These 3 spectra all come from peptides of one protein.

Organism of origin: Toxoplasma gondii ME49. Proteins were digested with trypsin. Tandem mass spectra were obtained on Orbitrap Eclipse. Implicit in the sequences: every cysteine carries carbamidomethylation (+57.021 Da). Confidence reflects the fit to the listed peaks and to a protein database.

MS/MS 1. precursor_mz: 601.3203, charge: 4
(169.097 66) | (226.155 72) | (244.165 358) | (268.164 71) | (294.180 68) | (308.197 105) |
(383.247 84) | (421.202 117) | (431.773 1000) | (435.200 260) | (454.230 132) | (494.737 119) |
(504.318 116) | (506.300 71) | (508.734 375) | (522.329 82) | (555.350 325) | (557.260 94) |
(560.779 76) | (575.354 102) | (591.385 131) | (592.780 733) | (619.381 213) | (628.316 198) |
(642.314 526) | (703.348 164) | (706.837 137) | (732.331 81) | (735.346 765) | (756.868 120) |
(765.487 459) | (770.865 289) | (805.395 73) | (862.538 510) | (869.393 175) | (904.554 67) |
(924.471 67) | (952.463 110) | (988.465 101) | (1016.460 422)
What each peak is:
- 244.165: y(2) +PK
- 555.350: y(5) +PTI
- 765.487: y(7) +PL
- 383.247: y(7)^2
- 862.538: y(8) +P
- 431.773: y(8)^2
- 732.331: b(6)
- 869.393: b(7) +H
- 435.200: b(7)^2
- 1016.460: b(8) +F
- 508.734: b(8)^2
- 557.260: b(9)^2 +P
- 592.780: b(10)^2 +A
- 642.314: b(11)^2 +V
- 706.837: b(12)^2 +E
- 735.346: b(13)^2 +G
- 770.865: b(14)^2 +A
- 226.155: y(2)-H2O
- 805.395: b(7)-CH4SO
- 952.463: b(8)-CH4SO
- 988.465: a(8)
- 169.097: internal-PA
- 268.164: internal-PAV
- 308.197: internal-PPL
- 454.230: internal-PAVEG
- 506.300: internal-PPLPT
- 522.329: internal-PLPTI
- 619.381: internal-PPLPTI
Peptide call: REAEM[+15.9949]VHFPAVEGAPPLPTIPK - 0.99

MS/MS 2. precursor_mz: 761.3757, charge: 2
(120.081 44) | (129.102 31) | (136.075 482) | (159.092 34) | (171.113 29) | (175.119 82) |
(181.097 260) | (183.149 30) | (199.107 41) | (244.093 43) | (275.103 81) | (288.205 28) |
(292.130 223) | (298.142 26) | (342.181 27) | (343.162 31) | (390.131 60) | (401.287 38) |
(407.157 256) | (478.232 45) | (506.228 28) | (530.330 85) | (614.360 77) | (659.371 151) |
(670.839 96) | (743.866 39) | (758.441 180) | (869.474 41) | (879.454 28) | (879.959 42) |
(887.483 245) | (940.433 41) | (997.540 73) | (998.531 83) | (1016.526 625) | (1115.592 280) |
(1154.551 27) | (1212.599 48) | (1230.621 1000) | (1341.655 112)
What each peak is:
- 175.119: y(1) +R
- 288.205: y(2) +I
- 401.287: y(3) +I
- 530.330: y(4) +E
- 659.371: y(5) +E
- 758.441: y(6) +V
- 887.483: y(7) +E
- 1016.526: y(8) +E
- 1115.592: y(9) +V
- 1230.621: y(10) +D
- 292.130: b(2) +YQ
- 407.157: b(3) +D
- 506.228: b(4) +V
- 869.474: y(7)-H2O
- 1341.655: y(11)-NH3
- 670.839: y(11)-H2O^2
- 275.103: b(2)-NH3
- 390.131: b(3)-NH3
- 478.232: a(4)
- 244.093: internal-QD
- 343.162: internal-QDV
- 136.075: imm. Y
Peptide call: YQDVEEVEEIIR - 0.99

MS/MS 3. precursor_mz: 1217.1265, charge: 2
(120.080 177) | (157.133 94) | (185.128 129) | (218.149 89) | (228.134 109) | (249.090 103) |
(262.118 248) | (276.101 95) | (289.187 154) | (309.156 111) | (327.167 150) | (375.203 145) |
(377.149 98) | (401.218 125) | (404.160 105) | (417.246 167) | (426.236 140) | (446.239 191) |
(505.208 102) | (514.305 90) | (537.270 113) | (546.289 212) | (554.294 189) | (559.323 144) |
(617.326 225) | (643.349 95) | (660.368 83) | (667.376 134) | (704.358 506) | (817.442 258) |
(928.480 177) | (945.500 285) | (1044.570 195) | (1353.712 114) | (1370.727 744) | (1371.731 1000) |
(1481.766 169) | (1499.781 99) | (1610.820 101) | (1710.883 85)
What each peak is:
- 218.149: y(2) +AK
- 289.187: y(3) +A
- 417.246: y(4) +Q
- 546.289: y(5) +E
- 617.326: y(6) +A
- 704.358: y(7) +S
- 817.442: y(8) +L
- 945.500: y(9) +Q
- 1044.570: y(10) +V
- 1370.727: y(13) +PTQ
- 185.128: b(2) +AL
- 446.239: b(4) +FN
- 559.323: b(5) +L
- 660.368: b(6) +T
- 928.480: y(9)-NH3
- 1353.712: y(13)-NH3
- 1481.766: y(14)-NH3
- 643.349: b(6)-NH3
- 157.133: a(2)
- 228.134: internal-NL
- 249.090: internal-TM[+15.9949]
- 262.118: internal-FN
- 276.101: internal-M[+15.9949]Q
- 309.156: internal-QPT-H2O
- 327.167: internal-QPT
- 375.203: internal-LFN
- 377.149: internal-TM[+15.9949]Q
- 404.160: internal-M[+15.9949]QQ
- 426.236: internal-PTQV
- 505.208: internal-TM[+15.9949]QQ
- 554.294: internal-PTQVQ
- 667.376: internal-PTQVQL
- 120.080: imm. F
- 1371.731: y(13) isotope
Peptide call: ALFNLTM[+15.9949]QQPTQVQLSAEQAAK - 0.99

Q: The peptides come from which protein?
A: Alveolin domain containing intermediate filament IMC1 (ALV1, A0A125YFV7).

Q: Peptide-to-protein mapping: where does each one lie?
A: YQDVEEVEEIIR (202-213), REAEMVHFPAVEGAPPLPTIPK (294-315), ALFNLTMQQPTQVQLSAEQAAK (536-557).

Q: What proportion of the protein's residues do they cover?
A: The protein has 609 residues and they cover 56 of them (9%).